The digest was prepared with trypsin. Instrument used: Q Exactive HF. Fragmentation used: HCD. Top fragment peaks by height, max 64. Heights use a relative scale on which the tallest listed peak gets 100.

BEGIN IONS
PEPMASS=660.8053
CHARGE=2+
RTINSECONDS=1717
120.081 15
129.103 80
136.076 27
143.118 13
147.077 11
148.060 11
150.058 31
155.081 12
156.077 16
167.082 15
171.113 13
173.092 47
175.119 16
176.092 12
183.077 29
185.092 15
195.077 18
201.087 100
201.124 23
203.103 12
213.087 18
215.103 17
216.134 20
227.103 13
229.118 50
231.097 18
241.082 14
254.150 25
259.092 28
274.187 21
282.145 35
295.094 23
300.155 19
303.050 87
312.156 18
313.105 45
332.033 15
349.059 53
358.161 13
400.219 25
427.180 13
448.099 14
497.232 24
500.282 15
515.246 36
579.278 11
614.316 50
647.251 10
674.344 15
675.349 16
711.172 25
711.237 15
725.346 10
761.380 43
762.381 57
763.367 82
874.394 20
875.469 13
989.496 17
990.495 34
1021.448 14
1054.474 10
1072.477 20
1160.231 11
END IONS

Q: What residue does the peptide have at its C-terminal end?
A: Methionine (M)

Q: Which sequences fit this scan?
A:
1) EAVEEPSSKDVM | near certain

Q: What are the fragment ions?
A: 150.058 (y(1)); 173.092 (a(2)); 183.077 (b(2)-H2O); 201.087 (b(2)); 282.145 (b(3)-H2O); 300.155 (b(3)); 358.161 (internal VEE); 400.219 (internal PSSK); 515.246 (internal PSSKD); 579.278 (y(5)); 614.316 (internal PSSKDV); 763.367 (y(7)); 874.394 (y(8)-H2O); 1021.448 (y(9)); 1054.474 (b(10)-H2O); 1072.477 (b(10))

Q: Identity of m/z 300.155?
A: What appears at m/z 300.155 is b(3), namely the first 3 residues (EAV), charge 1+.